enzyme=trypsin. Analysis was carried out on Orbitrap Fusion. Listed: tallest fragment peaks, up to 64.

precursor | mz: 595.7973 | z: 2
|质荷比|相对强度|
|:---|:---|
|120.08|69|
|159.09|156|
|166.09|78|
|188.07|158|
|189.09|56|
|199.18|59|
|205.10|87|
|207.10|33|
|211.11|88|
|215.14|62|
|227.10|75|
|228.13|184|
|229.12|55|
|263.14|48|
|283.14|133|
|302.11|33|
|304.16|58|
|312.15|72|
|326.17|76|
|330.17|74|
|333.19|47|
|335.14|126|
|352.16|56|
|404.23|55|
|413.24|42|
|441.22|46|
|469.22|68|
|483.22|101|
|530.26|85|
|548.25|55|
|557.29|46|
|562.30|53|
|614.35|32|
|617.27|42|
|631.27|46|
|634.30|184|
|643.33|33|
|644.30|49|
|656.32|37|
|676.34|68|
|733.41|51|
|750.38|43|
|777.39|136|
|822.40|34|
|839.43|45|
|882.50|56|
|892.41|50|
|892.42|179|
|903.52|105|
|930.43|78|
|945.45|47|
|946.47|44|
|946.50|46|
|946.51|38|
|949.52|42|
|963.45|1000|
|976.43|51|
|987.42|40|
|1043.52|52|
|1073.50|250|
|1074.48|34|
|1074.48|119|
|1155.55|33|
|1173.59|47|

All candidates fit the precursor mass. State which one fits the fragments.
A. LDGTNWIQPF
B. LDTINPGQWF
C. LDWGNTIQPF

The answer is LDTINPGQWF, option B.

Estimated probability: 99%
Peak assignments:
120.08: Imm-F
159.09: Imm-W
166.09: y1
211.11: b2-H2O
229.12: b2
312.15: b3-H2O
330.17: b3
352.16: y2
557.29: b5
617.27: y5-NH3
634.30: y5
822.40: b8-NH3
839.43: b8
945.45: y8-NH3